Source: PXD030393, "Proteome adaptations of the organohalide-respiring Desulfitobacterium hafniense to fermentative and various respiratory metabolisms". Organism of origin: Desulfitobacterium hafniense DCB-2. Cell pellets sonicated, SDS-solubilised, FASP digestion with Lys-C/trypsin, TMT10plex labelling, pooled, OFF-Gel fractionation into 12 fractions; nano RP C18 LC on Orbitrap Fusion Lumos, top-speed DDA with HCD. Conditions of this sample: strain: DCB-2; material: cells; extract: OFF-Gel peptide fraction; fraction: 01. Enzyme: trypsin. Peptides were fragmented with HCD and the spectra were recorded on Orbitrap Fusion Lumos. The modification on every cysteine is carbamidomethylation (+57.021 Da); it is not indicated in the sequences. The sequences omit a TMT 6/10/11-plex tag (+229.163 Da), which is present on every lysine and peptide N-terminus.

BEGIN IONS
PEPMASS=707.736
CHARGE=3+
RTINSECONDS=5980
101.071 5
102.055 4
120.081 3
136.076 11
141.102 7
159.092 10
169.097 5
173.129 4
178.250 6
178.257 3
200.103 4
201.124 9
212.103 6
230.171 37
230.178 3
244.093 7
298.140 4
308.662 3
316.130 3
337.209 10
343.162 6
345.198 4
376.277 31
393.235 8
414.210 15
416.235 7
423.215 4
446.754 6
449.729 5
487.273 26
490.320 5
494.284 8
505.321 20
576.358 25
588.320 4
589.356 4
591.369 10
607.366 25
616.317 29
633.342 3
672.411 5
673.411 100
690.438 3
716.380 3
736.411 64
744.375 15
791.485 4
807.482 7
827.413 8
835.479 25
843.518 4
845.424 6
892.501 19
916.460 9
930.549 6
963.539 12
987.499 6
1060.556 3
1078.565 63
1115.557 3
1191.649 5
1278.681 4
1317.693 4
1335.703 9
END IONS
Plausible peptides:
1) YTLEVGADISGIPAEK 99%
Modified residues: only the fixed ones; Molecular formula: C90[13C]8H159N19[15N]2O30; Intensity explained: 71%; Backbone bonds with an ion: 15 of 15; Protein's organism: Desulfitobacterium hafniense
Ions assigned:
673.411 → y4
736.411 → b4
1078.565 → b8
230.171 → cleaved tag
376.277 → y1
835.479 → b5
576.358 → y3
607.366 → b3
505.321 → y2
892.501 → b6
963.539 → b7
136.076 → Y immonium
337.209 → y4²⁺
1335.703 → b11
201.124 → internal IS
494.284 → b2
393.235 → b1
141.102 → internal PA-CO
807.482 → a5
244.093 → internal GAD
343.162 → internal VGAD
930.549 → y7
169.097 → internal PA
1191.649 → b9
1317.693 → b11-H2O
298.140 → internal PAE
102.055 → E immonium
843.518 → y6
173.129 → internal IS-CO
589.356 → b3-H2O
1278.681 → b10
1060.556 → b8-H2O